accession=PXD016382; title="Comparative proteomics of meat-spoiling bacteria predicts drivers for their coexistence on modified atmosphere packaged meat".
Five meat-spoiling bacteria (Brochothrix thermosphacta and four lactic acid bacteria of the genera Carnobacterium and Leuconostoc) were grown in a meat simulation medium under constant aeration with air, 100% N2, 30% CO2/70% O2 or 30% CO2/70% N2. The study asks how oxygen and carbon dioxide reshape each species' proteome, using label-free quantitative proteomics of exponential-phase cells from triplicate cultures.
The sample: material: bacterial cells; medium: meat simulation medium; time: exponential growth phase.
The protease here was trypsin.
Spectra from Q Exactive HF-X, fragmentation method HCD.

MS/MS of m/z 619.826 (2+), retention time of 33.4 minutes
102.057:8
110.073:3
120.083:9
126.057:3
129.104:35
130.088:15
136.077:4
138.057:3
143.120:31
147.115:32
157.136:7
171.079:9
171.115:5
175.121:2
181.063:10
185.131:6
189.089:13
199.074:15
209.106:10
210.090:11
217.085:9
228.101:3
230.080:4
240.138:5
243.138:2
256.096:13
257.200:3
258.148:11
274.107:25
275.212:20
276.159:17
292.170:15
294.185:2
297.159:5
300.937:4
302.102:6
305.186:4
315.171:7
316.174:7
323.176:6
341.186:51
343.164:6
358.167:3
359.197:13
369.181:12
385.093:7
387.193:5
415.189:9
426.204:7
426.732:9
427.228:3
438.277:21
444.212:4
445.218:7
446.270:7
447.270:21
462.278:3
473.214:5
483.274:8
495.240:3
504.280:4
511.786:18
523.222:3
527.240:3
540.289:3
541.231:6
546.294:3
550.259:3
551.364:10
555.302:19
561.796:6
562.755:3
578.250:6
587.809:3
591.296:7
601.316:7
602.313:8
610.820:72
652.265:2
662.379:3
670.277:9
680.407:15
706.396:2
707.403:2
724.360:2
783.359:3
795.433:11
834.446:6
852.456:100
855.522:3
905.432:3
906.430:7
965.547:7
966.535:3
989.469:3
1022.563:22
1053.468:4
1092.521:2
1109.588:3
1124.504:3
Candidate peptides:
  ESGLGDEIYKK [50%]
  ESGIGDEIYKK [50%]
The sequence fits with Ile and with Leu.
Interpreted peaks for the leading candidate:
a1+ 102.057
y1-H2O+ 129.104
y1-NH3+ 130.088
imm. Y 136.077
internal-GL-CO 143.120
y1+ 147.115
internal-GL 171.115
a2+ 189.089
b2-H2O+ 199.074
b2+ 217.085
internal-SGL-H2O 240.138
internal-EI 243.138
b3-H2O+ 256.096
y2-H2O+ 257.200
internal-SGL 258.148
b3+ 274.107
y2+ 275.212
internal-YK 292.170
internal-GDE 302.102
internal-SGLG 315.171
internal-GLGD 343.164
internal-DEI 358.167
a4+ 359.197
b4-H2O+ 369.181
b4+ 387.193
internal-LGDE 415.189
b5-H2O+ 426.204
y7++ 426.732
y3+ 438.277
b5+ 444.212
y8++ 483.274
y9++ 511.786
b6-H2O+ 541.231
y10-H2O++ 546.294
y4+ 551.364
y10++ 555.302
parent-H2O++ 610.820
b7-H2O+ 670.277
y5+ 680.407
b8-H2O+ 783.359
y6+ 795.433
y7-H2O+ 834.446
y7+ 852.456
y8+ 965.547
y9+ 1022.563
y10+ 1109.588